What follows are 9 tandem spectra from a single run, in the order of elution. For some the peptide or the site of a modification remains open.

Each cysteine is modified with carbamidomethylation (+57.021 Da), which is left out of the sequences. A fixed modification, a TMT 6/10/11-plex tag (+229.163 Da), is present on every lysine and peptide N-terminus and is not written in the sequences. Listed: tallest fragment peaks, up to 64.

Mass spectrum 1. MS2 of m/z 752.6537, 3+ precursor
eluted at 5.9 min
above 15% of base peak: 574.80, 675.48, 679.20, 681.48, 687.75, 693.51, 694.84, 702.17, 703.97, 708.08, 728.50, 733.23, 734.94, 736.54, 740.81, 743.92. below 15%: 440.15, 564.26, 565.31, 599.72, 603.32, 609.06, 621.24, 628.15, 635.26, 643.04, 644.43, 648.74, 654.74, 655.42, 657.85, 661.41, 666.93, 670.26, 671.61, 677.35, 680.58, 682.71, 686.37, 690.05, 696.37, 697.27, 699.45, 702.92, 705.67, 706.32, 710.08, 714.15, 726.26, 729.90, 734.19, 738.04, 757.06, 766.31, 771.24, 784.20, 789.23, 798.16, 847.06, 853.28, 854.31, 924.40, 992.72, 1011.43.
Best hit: GS[Phospho]SSSS[Phospho]PEHSASSDSTK - speculative, 30% / GSS[Phospho]SSS[Phospho]PEHSASSDSTK - speculative, 30% / GSSS[Phospho]SS[Phospho]PEHSASSDSTK - speculative, 15% / GSSSS[Phospho]S[Phospho]PEHSASSDSTK - speculative, 5%
Interpreted peaks under the best match:
687.75  y11 2+
574.80  y9 2+
679.20  y4
702.17  b11 2+
564.26  y3
766.31  y5
853.28  y6
657.85  b10-H2O 2+
924.40  y7
854.31  y6 iso1
1011.43  y8
789.23  b13 2+
784.20  b6-H3PO4
628.15  b4
771.24  y12 2+

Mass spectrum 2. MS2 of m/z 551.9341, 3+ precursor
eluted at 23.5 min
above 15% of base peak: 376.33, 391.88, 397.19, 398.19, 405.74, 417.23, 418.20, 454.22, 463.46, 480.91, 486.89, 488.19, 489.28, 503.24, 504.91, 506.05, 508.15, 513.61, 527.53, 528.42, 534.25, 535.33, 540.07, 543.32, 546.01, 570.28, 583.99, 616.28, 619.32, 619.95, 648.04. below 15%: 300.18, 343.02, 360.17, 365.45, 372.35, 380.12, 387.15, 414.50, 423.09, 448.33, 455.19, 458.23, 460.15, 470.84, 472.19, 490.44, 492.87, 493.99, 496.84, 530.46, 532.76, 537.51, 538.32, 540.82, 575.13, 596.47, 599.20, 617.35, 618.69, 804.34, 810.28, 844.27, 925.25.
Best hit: HS[Phospho]YIDLQAGGGAR - good, 90% / HSY[Phospho]IDLQAGGGAR - speculative, 5%
Protein match: Protein FAM171A2 (FAM171A2, A8MVW0)
Protein's organism: Homo sapiens
Interpreted peaks under the best match:
583.99  b7 2+
463.46  b5 2+
534.25  b2
488.19  y6
417.23  y5
619.32  b8 2+
616.28  y7
648.04  b9 2+
535.33  b2 iso1
570.28  b8-H3PO4 2+
418.20  y5 iso1
489.28  y6 iso1
405.74  b4 2+
844.27  y9
925.25  b5
360.17  y4
617.35  y7 iso1
423.09  y9 2+
365.45  y8 2+
343.02  y4-NH3
810.28  b4

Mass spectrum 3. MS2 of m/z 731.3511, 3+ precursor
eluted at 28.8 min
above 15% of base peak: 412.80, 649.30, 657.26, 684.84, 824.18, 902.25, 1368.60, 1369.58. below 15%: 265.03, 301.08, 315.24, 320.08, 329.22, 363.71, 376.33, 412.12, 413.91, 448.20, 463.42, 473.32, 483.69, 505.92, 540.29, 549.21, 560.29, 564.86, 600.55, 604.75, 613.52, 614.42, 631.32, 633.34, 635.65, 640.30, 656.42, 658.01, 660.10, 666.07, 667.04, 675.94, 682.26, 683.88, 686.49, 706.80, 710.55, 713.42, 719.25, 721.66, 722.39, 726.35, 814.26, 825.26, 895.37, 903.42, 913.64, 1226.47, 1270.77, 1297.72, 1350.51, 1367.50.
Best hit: APS[Phospho]PPPPGSEAAPS[Phospho]PSK - fair, 75% / APSPPPPGS[Phospho]EAAPS[Phospho]PSK - speculative, 20%
Protein match: Scavenger receptor class F member 2 (SCARF2, Q96GP6)
Protein's organism: Homo sapiens
Interpreted peaks under the best match:
412.80  y5 2+
1368.60  b12
824.18  y5
649.30  b11 2+
684.84  b12 2+ or b13-H3PO4 2+
1369.58  b12 iso1
363.71  y5-H3PO4 2+
560.29  y3
640.30  b11-H2O 2+
635.65  b12-H3PO4 2+
463.42  y2
448.20  y6 2+
825.26  y5 iso1
600.55  b11-H3PO4 2+
675.94  b12-H2O 2+
1297.72  b11
376.33  y1
726.35  y5-H3PO4
895.37  y6
1367.50  b13-H3PO4

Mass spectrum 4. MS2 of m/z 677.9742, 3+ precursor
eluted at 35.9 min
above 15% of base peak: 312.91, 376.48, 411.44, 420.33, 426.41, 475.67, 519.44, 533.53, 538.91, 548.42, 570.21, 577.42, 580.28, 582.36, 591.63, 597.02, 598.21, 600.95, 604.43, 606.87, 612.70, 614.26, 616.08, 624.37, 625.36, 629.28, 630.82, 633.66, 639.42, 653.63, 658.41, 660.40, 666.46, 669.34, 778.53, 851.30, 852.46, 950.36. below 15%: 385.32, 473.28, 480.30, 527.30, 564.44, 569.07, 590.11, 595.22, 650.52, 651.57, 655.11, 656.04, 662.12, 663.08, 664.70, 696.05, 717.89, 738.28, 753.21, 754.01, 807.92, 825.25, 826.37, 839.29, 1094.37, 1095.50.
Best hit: QHSSTS[Phospho]PFPTST[Phospho]PLR - tentative, 50% / QHSSTS[Phospho]PFPTS[Phospho]TPLR - speculative, 20% / QHSSTS[Phospho]PFPT[Phospho]STPLR - speculative, 5% / QHSST[Phospho]SPFPTST[Phospho]PLR - speculative, 5%
Protein match: Chromatin assembly factor 1 subunit A (CHAF1A, Q13111)
Protein's organism: Homo sapiens
Interpreted peaks under the best match:
669.34  b4
591.63  b8 2+
851.30  y7
420.33  b6-H3PO4 2+
548.42  y9 2+
426.41  y7 2+
582.36  b3 or b8-H2O 2+
1095.50  y9
385.32  y3

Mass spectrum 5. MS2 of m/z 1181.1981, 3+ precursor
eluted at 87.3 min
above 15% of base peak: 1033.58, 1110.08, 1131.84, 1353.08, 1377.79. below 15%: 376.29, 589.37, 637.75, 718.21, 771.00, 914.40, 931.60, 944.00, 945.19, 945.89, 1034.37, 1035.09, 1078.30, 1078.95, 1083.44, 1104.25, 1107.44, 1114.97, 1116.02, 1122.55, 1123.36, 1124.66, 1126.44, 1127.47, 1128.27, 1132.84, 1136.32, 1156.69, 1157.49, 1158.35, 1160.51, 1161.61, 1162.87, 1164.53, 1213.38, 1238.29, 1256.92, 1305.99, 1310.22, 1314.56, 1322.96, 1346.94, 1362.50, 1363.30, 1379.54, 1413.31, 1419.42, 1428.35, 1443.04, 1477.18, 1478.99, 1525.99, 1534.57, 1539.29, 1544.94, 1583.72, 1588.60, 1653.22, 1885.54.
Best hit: TEEEPVSGS[Phospho]SGSWDQSS[Phospho]QPVFENVNVK - speculative, 10% / TEEEPVS[Phospho]GSSGSWDQSS[Phospho]QPVFENVNVK - speculative, 10% / TEEEPVSGS[Phospho]SGSWDQS[Phospho]SQPVFENVNVK - speculative, 10% / TEEEPVS[Phospho]GSSGSWDQS[Phospho]SQPVFENVNVK - speculative, 10%
Interpreted peaks under the best match:
1110.08  y18-H3PO4 2+
914.40  b6
718.21  b4
1116.02  y17 2+
1314.56  y21 2+
1160.51  y8-NH3
1885.54  b15
637.75  y9 2+
376.29  y1
931.60  y6
1256.92  b21-H3PO4 2+
1583.72  b26 2+

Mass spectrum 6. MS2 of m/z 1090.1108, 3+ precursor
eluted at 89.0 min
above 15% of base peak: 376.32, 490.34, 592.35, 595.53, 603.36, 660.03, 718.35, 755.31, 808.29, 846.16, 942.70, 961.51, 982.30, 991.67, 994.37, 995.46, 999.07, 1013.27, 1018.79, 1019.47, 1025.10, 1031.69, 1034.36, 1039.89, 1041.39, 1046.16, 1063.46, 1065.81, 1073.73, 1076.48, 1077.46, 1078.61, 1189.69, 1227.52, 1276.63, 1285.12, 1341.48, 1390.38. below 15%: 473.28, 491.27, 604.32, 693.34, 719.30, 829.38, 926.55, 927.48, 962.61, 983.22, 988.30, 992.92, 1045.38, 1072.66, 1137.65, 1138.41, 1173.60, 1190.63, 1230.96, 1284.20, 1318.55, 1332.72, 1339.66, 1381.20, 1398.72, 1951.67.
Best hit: NTFTDWS[Phospho]DNDS[Phospho]DYEIDDQDLNK - tentative, 60% / NTFTDWSDNDS[Phospho]DY[Phospho]EIDDQDLNK - speculative, 25% / NTFTDWS[Phospho]DNDSDY[Phospho]EIDDQDLNK - speculative, 10%
Protein match: La-related protein 1B (LARP1B, Q659C4)
Protein's organism: Homo sapiens
Interpreted peaks under the best match:
1076.48  y7
991.67  b14-H3PO4 2+
1039.89  b14 2+
1077.46  y7 iso1
490.34  y2
994.37  b6
718.35  y4
1390.38  b9 or b20 2+
592.35  b3
1341.48  b20-H3PO4 2+
1276.63  b8
1189.69  y8
961.51  y6
376.32  y1
595.53  y8 2+
808.29  b5
603.36  y3
660.03  y9 2+
995.46  b6 iso1
1063.46  b7-H3PO4
1318.55  y9
693.34  b4
473.28  y2-NH3
719.30  y4 iso1
829.38  y5-NH3
1190.63  y8 iso1
962.61  y6 iso1
491.27  y2 iso1
1230.96  y17 2+
1381.20  b20-H2O 2+
604.32  y3 iso1

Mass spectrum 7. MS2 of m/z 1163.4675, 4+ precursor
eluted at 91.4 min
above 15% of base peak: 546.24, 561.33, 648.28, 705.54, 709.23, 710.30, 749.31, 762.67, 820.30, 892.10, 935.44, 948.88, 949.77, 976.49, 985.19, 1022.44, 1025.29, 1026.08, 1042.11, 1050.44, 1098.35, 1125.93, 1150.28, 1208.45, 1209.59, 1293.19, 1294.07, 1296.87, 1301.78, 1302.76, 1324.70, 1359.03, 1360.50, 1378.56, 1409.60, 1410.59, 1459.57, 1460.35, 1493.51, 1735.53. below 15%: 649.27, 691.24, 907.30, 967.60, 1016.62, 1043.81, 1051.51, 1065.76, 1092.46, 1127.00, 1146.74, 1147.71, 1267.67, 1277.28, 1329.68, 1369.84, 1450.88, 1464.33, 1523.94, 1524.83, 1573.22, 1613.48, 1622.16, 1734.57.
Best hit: TQSYPTDWSDDES[Phospho]NNPFSSTDANGDSNPFDDDATSGTEVR - tentative, 50% / TQSYPTDWS[Phospho]DDESNNPFSSTDANGDSNPFDDDATSGTEVR - speculative, 20% / TQSYPTDWSDDESNNPFSS[Phospho]TDANGDSNPFDDDATSGTEVR - speculative, 10% / TQSYPTDWSDDESNNPFS[Phospho]STDANGDSNPFDDDATSGTEVR - speculative, 10%
Protein match: Protein kinase C and casein kinase substrate in neurons protein 2 (PACSIN2, Q9UNF0)
Protein's organism: Homo sapiens
Interpreted peaks under the best match:
709.23  b4
705.54  y13 2+
749.31  y7
648.28  y6
1409.60  y13
1301.78  y25 2+
710.30  b4 iso1
561.33  y5
1022.44  b7
1359.03  y26 2+
1208.45  b8
1050.44  y10
1042.11  y20 2+
820.30  y8
948.88  y18 2+
935.44  y9
546.24  b3
907.30  b6
1092.46  y21 2+
649.27  y6 iso1
1051.51  y10 iso1
691.24  b4-H2O

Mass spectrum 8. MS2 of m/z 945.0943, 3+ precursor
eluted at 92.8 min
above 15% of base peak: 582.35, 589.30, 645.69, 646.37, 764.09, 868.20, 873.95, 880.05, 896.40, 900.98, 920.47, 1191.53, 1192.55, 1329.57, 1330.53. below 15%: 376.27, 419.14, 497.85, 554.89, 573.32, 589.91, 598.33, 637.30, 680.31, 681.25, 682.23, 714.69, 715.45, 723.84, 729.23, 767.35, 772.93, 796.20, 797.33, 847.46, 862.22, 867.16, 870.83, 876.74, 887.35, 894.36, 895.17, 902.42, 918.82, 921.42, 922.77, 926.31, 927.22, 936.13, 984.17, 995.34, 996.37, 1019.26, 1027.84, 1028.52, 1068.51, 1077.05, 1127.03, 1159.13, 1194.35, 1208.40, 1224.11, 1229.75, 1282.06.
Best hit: LDDGHLNNS[Phospho]LSS[Phospho]PVQADVYFPR - tentative, 55% / LDDGHLNNSLS[Phospho]S[Phospho]PVQADVYFPR - speculative, 25% / LDDGHLNNS[Phospho]LS[Phospho]SPVQADVYFPR - speculative, 20%
Protein match: Galectin-related protein (LGALSL, Q3ZCW2)
Protein's organism: Homo sapiens
Interpreted peaks under the best match:
645.69  b10-H3PO4 2+
1191.53  y10
920.47  y15 2+
1192.55  y10 iso1
589.30  b9-H3PO4 2+
582.35  y4
772.93  b12-H3PO4 2+
1019.26  b16 2+
681.25  y5
995.34  y8
573.32  b3
867.16  y7
554.89  b8 2+
1208.40  b19 2+
1077.05  b17 2+
870.83  b14-H3PO4 2+ or b13 2+
729.23  b11-H2O 2+ or y18-H2O 3+
796.20  y6
1159.13  b19-H3PO4 2+
996.37  y8 iso1
767.35  b5
984.17  b15 2+
419.14  y3
497.85  b7 2+
1027.84  b17-H3PO4 2+
797.33  y6 iso1
682.23  y5 iso1

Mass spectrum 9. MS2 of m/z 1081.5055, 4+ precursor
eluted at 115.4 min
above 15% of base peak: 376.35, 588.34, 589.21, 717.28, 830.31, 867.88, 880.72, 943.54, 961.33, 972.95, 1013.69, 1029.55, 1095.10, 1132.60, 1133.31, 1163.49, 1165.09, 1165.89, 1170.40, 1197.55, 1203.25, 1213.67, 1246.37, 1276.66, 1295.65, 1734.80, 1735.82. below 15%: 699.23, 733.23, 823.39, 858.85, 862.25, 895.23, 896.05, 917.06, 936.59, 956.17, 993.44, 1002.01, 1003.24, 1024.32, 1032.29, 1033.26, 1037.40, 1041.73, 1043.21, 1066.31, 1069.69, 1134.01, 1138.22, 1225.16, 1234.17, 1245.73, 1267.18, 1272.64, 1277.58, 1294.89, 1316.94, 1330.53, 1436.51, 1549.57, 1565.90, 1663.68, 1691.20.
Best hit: MDTGVEVSDIGSQDAPIILS[Phospho]DS[Phospho]EEEEMIILEPDK - good, 90%
Protein match: Exosome complex component RRP45 (EXOSC9, Q06265)
Protein's organism: Homo sapiens
Interpreted peaks:
588.34  y3
717.28  y4
830.31  y5
1734.80  b15
972.95  b17 2+
1276.66  b10
589.21  y3 iso1
376.35  y1
961.33  b7
1735.82  b15 iso1
1029.55  b18 2+
943.54  y6
1197.55  y18-H3PO4 2+
1163.49  b9
1246.37  y19-H3PO4 2+ or y18 2+
1663.68  b14
862.25  b6
1277.58  b10 iso1
733.23  b5
1691.20  b28 2+
1330.53  y20 2+
993.44  y14 2+

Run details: Biological source: Homo sapiens. The study examines how short (3 h) amino acid withdrawal remodels the phosphoproteome of cytosolic and nuclear fractions of HEK293T cells. Fractionated samples from fed and starved cells were combined by TMT labelling, enriched for phosphopeptides and split into high-pH fractions. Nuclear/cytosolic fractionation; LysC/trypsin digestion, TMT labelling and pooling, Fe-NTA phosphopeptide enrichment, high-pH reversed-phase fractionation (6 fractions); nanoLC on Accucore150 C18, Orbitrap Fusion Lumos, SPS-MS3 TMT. Recorded for this sample: strain: HEK293T; material: cells; extract: phosphopeptide enrichment (Fe-NTA); fraction: 4. Proteolysis: trypsin. Instrument = Orbitrap Fusion Lumos; fragmentation = CID. The fragment scans are low resolution (about ±0.5 m/z).